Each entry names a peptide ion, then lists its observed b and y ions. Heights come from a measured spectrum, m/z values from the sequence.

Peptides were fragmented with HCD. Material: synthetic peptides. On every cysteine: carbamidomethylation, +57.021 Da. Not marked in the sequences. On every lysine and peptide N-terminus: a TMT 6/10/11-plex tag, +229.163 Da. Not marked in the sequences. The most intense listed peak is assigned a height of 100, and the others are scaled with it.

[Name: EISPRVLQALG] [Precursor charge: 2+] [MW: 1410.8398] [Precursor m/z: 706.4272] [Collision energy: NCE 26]
MZ | height | annotation
:-: | :-: | :-:
189.123 | 3 | y2
359.213 | 20 | b1
406.745 | 4 | b5(2+)
456.279 | 5 | b6(2+)
472.297 | 13 | b2
512.821 | 6 | b7(2+)
559.329 | 12 | b3
576.851 | 18 | b8(2+)
612.369 | 38 | b9(2+)
668.911 | 100 | b10(2+)
812.483 | 3 | b5
853.525 | 12 | y8
940.557 | 17 | y9
1053.641 | 20 | y10
1152.694 | 3 | b8

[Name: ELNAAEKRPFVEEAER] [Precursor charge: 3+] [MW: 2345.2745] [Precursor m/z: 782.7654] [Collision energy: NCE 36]
MZ | height | annotation
:-: | :-: | :-:
175.119 | 100 | y1
304.162 | 2 | y2
359.213 | 36 | b1
375.199 | 37 | y3
472.297 | 11 | b2
504.241 | 26 | y4
566.791 | 2 | y9(2+)
586.340 | 13 | b3
607.861 | 5 | b7(2+)
633.284 | 4 | y5
657.377 | 9 | b4
685.911 | 25 | b8(2+)
728.414 | 15 | b5
734.438 | 4 | b9(2+)
745.420 | 75 | y10(2+)
807.972 | 3 | b10(2+)
845.460 | 7 | y12(2+)
857.457 | 38 | b6
879.421 | 4 | y7
880.978 | 8 | y13(2+)
922.028 | 23 | b12(2+)
938.000 | 11 | y14(2+)
976.473 | 40 | y8
986.549 | 33 | b13(2+)
994.542 | 29 | y15(2+)
1022.067 | 8 | b14(2+)
1086.589 | 79 | b15(2+)

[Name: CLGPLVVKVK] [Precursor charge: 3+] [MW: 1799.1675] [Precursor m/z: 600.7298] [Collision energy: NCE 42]
MZ | height | annotation
:-: | :-: | :-:
376.276 | 69 | y1
390.201 | 100 | b1
416.805 | 14 | y3(2+)
466.339 | 23 | y4(2+)
475.344 | 40 | y2
503.285 | 38 | b2
515.873 | 17 | y5(2+)
560.306 | 64 | b3
572.415 | 3 | y6(2+)
620.941 | 33 | y7(2+)
649.452 | 55 | y8(2+)
657.359 | 5 | b4
663.423 | 26 | b8(2+)
705.994 | 24 | y9(2+)
712.957 | 9 | b9(2+)
770.443 | 39 | b5
832.602 | 25 | y3
869.512 | 27 | b6
931.670 | 27 | y4
968.580 | 17 | b7
1030.739 | 9 | y5
1143.823 | 6 | y6
1240.876 | 4 | y7
1297.897 | 5 | y8

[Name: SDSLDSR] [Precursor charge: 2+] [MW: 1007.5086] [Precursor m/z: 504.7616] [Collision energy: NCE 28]
MZ | height | annotation
:-: | :-: | :-:
175.119 | 3 | y1
262.151 | 100 | y2
432.229 | 8 | b2
519.261 | 1 | b3
577.294 | 6 | y5
632.345 | 3 | b4
747.372 | 80 | b5
834.404 | 3 | b6

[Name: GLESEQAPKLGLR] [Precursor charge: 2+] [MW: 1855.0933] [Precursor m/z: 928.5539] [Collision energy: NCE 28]
MZ | height | annotation
:-: | :-: | :-:
175.119 | 60 | y1
287.192 | 55 | b1
288.203 | 7 | y2
345.224 | 23 | y3
400.276 | 62 | b2
456.813 | 12 | y6(2+)
458.309 | 22 | y4
492.332 | 5 | y7(2+)
529.318 | 100 | b3
556.361 | 17 | y8(2+)
616.350 | 30 | b4
620.882 | 6 | y9(2+)
664.398 | 26 | y10(2+)
699.903 | 22 | b9(2+)
728.920 | 6 | y11(2+)
745.393 | 61 | b5
756.445 | 17 | b10(2+)
784.956 | 20 | b11(2+)
785.462 | 20 | y12(2+)
815.566 | 4 | y5
841.498 | 34 | b12(2+)
873.452 | 87 | b6
912.619 | 93 | y6
944.489 | 72 | b7
983.656 | 52 | y7
1111.715 | 65 | y8
1240.757 | 26 | y9
1327.790 | 87 | y10
1398.799 | 10 | b9
1456.832 | 41 | y11
1511.883 | 7 | b10
1568.905 | 11 | b11
1569.916 | 22 | y12
1681.989 | 48 | b12

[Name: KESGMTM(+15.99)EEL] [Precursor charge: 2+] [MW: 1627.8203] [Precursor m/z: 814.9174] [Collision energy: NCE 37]
MZ | height | annotation
:-: | :-: | :-:
132.102 | 11 | y1
261.145 | 3 | y2
496.286 | 46 | b5(2+)
537.222 | 1 | y4
546.810 | 100 | b6(2+)
587.428 | 13 | b1
620.328 | 24 | b7(2+)
684.849 | 23 | b8(2+)
716.471 | 10 | b2
749.370 | 13 | b9(2+)
803.503 | 5 | b3
860.524 | 13 | b4
991.565 | 19 | b5
1092.612 | 12 | b6

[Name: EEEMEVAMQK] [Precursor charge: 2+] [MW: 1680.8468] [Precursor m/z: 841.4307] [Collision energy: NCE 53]
MZ | height | annotation
:-: | :-: | :-:
359.213 | 69 | b1
376.276 | 20 | y1
488.255 | 67 | b2
504.334 | 6 | y2
617.298 | 100 | b3
706.412 | 4 | y4
748.339 | 38 | b4
877.381 | 35 | b5
976.449 | 5 | b6

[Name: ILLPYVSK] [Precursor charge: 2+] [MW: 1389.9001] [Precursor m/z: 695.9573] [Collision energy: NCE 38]
MZ | height | annotation
:-: | :-: | :-:
343.254 | 66 | b1
376.276 | 18 | y1
411.750 | 2 | y5(2+)
456.338 | 100 | b2
463.308 | 32 | y2
562.376 | 18 | y3
569.422 | 69 | b3
666.475 | 1 | b4
725.440 | 8 | y4
822.492 | 96 | y5
829.539 | 6 | b5
928.607 | 4 | b6
935.576 | 16 | y6
1015.639 | 1 | b7
1048.660 | 13 | y7